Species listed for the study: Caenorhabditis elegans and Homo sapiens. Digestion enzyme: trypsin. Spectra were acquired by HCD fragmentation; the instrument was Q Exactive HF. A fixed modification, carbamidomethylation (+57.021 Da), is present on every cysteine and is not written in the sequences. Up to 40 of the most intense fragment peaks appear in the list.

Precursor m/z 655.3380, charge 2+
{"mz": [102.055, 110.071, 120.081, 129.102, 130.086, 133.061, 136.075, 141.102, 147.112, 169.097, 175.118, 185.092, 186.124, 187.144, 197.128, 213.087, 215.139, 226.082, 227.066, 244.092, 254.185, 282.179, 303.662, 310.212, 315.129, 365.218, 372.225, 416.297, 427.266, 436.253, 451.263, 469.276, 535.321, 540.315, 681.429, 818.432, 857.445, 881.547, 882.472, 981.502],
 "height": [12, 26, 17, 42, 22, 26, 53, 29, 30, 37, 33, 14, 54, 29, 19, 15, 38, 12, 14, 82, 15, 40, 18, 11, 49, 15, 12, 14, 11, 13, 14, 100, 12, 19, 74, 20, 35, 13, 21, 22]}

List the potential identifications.
DQALGDGIAPPQK
Probability: 0.99
Other possibilities: nothing close

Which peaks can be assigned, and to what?
129.10 y1-H2O | 130.09 y1-NH3 | 147.11 y1 | 226.08 b2-H2O | 227.07 b2-NH3 | 244.09 b2 | 282.18 int(IAP) | 315.13 b3 | 372.23 y3 | 451.26 y4-H2O | 469.28 y4 | 540.32 y5 | 882.47 y9

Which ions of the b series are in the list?
b2 and b3.

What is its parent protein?
Ubiquitin carboxyl-terminal hydrolase 42 (USP42, Q9H9J4, Homo sapiens), residues 79 to 91.